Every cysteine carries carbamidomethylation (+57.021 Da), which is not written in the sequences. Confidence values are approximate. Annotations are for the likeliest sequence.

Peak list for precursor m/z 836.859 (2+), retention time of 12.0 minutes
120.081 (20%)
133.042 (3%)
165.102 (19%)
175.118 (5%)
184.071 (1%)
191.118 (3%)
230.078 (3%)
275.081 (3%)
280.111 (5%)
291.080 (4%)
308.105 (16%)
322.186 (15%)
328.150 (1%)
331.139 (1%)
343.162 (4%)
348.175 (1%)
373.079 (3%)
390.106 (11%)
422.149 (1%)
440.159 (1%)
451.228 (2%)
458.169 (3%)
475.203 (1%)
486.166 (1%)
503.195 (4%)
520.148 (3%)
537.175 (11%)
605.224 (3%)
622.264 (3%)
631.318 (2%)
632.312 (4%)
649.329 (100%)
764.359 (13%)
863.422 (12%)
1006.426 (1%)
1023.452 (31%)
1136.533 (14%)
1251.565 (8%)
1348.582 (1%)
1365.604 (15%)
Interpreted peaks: 120.081 -> F immonium, 133.042 -> C(cam) immonium, 175.118 -> y1, 230.078 -> internal-ND, 275.081 -> internal-CN, 280.111 -> a2, 308.105 -> b2, 322.186 -> y2, 328.150 -> internal-PTE, 343.162 -> internal-NDL, 390.106 -> internal-CND, 422.149 -> b3, 451.228 -> y3, 520.148 -> b4-NH3, 537.175 -> b4, 631.318 -> y5-H2O, 649.329 -> y5, 764.359 -> y6, 863.422 -> y7, 1006.426 -> y8-NH3, 1023.452 -> y8, 1136.533 -> y9, 1251.565 -> y10, 1348.582 -> y11-NH3, 1365.604 -> y11
Top candidate: FCNDLCVDPTEFR - 0.99
PTMs: only the fixed ones; Matched intensity: 85%; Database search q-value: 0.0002

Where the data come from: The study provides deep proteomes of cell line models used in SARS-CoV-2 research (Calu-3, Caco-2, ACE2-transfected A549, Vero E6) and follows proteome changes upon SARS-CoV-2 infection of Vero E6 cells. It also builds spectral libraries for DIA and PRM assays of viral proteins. Cell lysates digested, peptides fractionated into many fractions (possibly stable isotope labelled), analysed by LC-MS/MS on an Orbitrap Fusion Lumos; reanalysed with MaxQuant. Conditions of this sample: material: cells. Cleavage enzyme: trypsin. Mass spectrometer used: Orbitrap Fusion Lumos.